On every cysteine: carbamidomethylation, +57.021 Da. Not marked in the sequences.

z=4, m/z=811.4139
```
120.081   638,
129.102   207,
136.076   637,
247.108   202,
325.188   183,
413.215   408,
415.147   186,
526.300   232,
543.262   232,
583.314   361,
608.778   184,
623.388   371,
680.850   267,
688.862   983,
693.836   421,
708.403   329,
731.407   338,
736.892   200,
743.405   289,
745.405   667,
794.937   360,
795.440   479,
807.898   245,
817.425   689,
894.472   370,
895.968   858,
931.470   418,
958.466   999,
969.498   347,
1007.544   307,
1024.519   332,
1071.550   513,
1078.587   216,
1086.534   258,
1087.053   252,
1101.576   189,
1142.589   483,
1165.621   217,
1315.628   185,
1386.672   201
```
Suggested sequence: not identified

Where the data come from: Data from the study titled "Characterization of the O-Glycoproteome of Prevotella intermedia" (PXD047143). Sample: Prevotella intermedia ATCC 25611 = DSM 20706. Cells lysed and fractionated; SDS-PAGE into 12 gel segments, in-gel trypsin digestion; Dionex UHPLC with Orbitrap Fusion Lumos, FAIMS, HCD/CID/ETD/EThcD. Sample details: strain: ATCC 25611. Proteins were digested with trypsin. Acquisition was done on Orbitrap Fusion Lumos.